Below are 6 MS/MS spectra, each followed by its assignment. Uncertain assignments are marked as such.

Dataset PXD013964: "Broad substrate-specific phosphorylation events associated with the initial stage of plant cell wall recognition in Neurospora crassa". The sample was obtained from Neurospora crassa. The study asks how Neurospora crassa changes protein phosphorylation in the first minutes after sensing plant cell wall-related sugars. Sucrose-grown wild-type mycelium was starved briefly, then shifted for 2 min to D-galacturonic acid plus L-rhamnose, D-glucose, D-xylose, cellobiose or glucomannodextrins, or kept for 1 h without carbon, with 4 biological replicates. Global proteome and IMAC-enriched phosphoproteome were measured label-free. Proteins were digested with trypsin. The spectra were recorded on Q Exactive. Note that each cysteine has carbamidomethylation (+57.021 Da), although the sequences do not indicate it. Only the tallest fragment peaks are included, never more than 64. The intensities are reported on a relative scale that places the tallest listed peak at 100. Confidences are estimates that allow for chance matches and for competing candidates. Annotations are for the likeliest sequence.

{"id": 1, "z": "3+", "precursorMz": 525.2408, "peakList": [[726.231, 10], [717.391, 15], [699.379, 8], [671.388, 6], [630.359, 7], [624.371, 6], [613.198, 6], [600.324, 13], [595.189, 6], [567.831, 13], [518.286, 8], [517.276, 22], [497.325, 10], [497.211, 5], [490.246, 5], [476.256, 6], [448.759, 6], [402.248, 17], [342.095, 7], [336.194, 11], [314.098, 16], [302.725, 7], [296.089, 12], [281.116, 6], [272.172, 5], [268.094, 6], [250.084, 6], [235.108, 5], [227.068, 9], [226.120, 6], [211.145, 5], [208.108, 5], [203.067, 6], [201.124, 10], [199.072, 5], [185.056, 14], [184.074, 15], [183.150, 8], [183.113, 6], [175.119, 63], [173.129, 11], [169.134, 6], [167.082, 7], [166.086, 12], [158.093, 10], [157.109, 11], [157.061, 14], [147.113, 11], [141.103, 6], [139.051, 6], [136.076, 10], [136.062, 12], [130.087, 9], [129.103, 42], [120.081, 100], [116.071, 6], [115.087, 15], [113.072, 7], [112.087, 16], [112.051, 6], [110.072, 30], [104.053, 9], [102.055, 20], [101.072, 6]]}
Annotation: y1 (175.119); y3 (402.248); y4 (517.276); y5 (630.359); y6 (717.391); b5 (613.198); y1-H2O (157.109); y1-NH3 (158.093); y6-H2O (699.379); b5-H2O (595.189); b6-H2O (726.231); Imm-M (104.053); Imm-R-NH3 (112.087)
Candidates, best first:
1) RSS[+79.9663]DSMLSIDLNR - 45%
2) RS[+79.9663]SDSMLSIDLNR - 40%
3) RSSDS[+79.9663]MLSIDLNR - 10%
These differ only in where the modification sits.

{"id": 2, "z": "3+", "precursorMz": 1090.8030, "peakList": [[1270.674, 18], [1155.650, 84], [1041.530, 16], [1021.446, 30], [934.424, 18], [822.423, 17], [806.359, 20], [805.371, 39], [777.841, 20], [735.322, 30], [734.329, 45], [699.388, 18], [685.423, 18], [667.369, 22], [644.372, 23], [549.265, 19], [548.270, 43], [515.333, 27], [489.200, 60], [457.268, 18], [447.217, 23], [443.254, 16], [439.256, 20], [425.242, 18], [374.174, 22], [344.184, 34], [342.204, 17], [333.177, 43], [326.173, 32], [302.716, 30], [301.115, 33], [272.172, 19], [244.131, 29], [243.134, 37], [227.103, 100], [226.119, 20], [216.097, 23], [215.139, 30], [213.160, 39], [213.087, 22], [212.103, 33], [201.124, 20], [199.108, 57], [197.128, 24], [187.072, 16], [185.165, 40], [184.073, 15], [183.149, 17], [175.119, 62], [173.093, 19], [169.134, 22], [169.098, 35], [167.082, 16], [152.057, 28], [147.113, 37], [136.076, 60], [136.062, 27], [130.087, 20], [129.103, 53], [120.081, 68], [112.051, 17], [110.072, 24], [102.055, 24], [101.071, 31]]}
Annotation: y1 (175.119); y4 (515.333); y11 (1155.650); y12 (1270.674); y15++ (822.423); b2-H2O (212.103); b2-NH3 (213.087); a1 (101.071); Imm-E (102.055); Imm-F (120.081)
Candidates, best first:
1) QTT[+79.9663]MMS[+79.9663]NASDDTAIPEFDPNSTAGILVQR - 15%
2) QTT[+79.9663]MMSNAS[+79.9663]DDTAIPEFDPNSTAGILVQR - 10%
3) QTTMMS[+79.9663]NAS[+79.9663]DDTAIPEFDPNSTAGILVQR - 10%
4) QTTMMS[+79.9663]NASDDT[+79.9663]AIPEFDPNSTAGILVQR - 5%
These differ only in where the modification sits.

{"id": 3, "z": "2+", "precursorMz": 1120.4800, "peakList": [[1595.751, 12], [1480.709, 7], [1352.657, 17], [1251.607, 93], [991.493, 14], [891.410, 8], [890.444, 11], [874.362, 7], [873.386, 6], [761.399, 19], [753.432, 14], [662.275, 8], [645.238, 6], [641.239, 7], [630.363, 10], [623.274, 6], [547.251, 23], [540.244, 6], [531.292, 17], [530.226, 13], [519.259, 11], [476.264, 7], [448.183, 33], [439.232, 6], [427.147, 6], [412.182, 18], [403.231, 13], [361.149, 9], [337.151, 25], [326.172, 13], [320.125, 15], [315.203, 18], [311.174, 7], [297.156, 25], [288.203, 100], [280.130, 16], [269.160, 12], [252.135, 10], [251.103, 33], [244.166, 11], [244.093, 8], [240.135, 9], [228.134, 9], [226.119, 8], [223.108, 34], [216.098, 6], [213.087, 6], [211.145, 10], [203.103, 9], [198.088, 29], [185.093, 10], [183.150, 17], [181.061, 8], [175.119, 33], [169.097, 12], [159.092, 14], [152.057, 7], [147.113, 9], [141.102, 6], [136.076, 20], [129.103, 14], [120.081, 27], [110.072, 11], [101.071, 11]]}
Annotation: y1 (175.119); y2 (288.203); y3 (403.231); y4 (531.292); y5 (630.363); y6 (761.399); y7 (890.444); y8 (991.493); y10 (1251.607); y11 (1352.657); y12 (1480.709); y13 (1595.751); b2 (251.103); b5 (645.238); b3-H3PO4 (320.125); b4-H3PO4 (448.183); b5-H3PO4 (547.251); b6-H3PO4 (662.275); a2 (223.108); DQ-CO internal (216.098); QV internal (228.134); DQ internal (244.093); Imm-Q (101.071); Imm-Y (136.076)
Candidates, best first:
1) SYS[+79.9663]QVDQTPYTEMVQDLR - 95%
Explained intensity: 54%
Cleavages seen: 13 of 17
Order taken from the database: S1-Y2, S3-V5, P9-Y10

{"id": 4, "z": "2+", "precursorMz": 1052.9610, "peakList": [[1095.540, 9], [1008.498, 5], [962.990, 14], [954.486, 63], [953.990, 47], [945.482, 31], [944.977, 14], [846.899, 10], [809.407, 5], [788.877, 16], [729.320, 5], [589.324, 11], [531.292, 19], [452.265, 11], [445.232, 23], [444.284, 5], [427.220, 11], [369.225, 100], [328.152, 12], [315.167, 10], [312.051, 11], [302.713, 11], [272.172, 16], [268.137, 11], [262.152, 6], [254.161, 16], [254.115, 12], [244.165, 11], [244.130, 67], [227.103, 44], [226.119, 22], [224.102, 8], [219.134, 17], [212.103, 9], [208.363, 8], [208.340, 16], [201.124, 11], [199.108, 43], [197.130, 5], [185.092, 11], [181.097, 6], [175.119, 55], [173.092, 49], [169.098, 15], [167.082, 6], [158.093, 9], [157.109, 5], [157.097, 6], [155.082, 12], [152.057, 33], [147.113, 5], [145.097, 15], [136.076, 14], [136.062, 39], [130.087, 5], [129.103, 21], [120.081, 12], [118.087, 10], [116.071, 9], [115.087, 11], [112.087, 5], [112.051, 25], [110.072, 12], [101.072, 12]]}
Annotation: y1 (175.119); y2 (272.172); y3 (369.225); b2 (173.092); b3 (244.130); b4 (315.167); y1-H2O (157.109); y1-NH3 (158.093); y2-H2O (254.161); y4-H3PO4 (452.265); y5-H3PO4 (589.324); y7-H3PO4 (809.407); y9-H3PO4 (1008.498); y10-H3PO4 (1095.540); y15-H3PO4++ (846.899); b2-H2O (155.082); b3-H2O (226.119); a2 (145.097); Imm-Q (101.072); Imm-H (110.072); Imm-R-NH3 (112.087); Imm-Y (136.076)
Candidates, best first:
1) TAAAPSSYYSAQGYHT[+79.9663]PPR - 99%
Explained intensity: 40%
Cleavages seen: 6 of 18
Order taken from the database: T1-A2, P5-T16

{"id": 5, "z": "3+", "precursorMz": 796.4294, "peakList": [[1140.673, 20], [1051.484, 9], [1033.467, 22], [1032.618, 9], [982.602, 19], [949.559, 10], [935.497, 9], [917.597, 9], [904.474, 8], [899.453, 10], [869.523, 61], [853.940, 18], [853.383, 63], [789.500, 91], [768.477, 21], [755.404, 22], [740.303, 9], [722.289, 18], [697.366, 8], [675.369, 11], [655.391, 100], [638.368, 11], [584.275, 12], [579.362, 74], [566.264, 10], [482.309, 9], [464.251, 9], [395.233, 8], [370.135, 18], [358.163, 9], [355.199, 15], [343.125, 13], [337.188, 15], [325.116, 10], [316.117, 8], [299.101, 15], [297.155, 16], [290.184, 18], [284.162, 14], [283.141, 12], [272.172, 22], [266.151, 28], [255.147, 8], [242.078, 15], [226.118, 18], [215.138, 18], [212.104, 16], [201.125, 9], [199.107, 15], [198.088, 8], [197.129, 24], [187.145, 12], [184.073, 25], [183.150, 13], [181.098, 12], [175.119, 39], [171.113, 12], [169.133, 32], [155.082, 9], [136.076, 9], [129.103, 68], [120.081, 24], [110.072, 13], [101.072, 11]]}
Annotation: y1 (175.119); y6 (655.391); y7 (768.477); y8 (869.523); y9 (982.602); y11 (1140.673); b6 (740.303); b7 (853.383); b9 (1051.484); y6-NH3 (638.368); b6-H2O (722.289); b7-H3PO4 (755.404); b9-H2O (1033.467); b10-NH3++ (566.264); PVS-H2O internal (266.151); PVS internal (284.162); PAQ internal (297.155); PVSA internal (355.199); PTPV internal (395.233); Imm-Q (101.072)
Candidates, best first:
1) RSS[+79.9663]ESIIPTPVSAITIPAQIAR - 40%
2) RS[+79.9663]SESIIPTPVSAITIPAQIAR - 35%
3) RSSES[+79.9663]IIPTPVSAITIPAQIAR - 20%
These differ only in where the modification sits.

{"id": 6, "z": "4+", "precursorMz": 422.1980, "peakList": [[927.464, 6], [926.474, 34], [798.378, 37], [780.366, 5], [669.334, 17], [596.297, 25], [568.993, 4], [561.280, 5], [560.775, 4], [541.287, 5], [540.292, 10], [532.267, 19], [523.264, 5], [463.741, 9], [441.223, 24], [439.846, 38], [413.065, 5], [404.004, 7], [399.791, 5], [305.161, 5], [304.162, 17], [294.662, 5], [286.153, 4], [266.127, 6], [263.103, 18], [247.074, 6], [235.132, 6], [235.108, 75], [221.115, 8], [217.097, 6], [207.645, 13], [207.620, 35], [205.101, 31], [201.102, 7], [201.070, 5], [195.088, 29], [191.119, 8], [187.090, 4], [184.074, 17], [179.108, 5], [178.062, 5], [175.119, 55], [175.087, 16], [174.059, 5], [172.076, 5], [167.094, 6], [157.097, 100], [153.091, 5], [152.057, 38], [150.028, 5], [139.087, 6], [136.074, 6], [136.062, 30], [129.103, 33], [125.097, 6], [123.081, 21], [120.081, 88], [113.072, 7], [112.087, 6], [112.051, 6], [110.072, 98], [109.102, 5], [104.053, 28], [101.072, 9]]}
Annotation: y1 (175.119); y2 (304.162); y3 (441.223); y3++ (221.115); y4 (540.292); y5 (669.334); y6 (798.378); y7 (926.474); y7++ (463.741); y8++ (532.267); y9++ (560.775); y10++ (596.297); y2-H2O (286.153); y4-NH3 (523.264); y6-H2O (780.366); a2 (205.101); GH-CO internal (167.094); GH internal (195.088); DF-CO internal (235.108); MD internal (247.074); DF internal (263.103); AGH internal (266.127); Imm-M (104.053); Imm-H (110.072); Imm-R-NH3 (112.087); Imm-F (120.081); y9++ isotope (561.280)
Candidates, best first:
1) TMDFAGHKEEVHER - 99%
Explained intensity: 58%
Cleavages seen: 10 of 13
Order taken from the database: T1-F4